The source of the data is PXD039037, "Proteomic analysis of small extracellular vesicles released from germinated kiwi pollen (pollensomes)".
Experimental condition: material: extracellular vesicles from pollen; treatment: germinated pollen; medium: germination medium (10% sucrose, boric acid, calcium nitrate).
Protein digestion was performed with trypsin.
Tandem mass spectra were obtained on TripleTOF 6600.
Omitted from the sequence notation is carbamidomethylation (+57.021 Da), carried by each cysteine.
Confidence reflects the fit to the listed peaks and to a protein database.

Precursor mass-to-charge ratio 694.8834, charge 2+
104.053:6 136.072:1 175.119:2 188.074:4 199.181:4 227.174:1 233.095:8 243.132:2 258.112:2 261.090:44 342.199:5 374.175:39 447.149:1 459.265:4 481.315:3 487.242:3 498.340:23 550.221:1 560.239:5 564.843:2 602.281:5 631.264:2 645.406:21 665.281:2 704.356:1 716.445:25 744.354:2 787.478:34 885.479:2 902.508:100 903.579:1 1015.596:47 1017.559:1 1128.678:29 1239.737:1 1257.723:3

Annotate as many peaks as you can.
175.119	y1
498.340	y4
645.406	y5
716.445	y6
787.478	y7
902.508	y8
1015.596	y9
1128.678	y10
564.843	y10^2+
1257.723	y11
261.090	b2
374.175	b3
602.281	b5
744.354	b7
481.315	y4-NH3
885.479	y8-NH3
233.095	a2
199.181	internal LI-CO
227.174	internal LI
243.132	internal EL
104.053	imm M

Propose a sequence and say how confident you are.
MELIDAAFPLLR (confidence 99%)

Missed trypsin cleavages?
Count: 0.

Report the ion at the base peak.
The peak at m/z 902.508 is the ion y8, which here means the last 8 residues (DAAFPLLR), charge 1+.

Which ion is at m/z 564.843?
The identity of the m/z 564.843 peak is y10^2+: the last 10 residues (LIDAAFPLLR), charge 2+.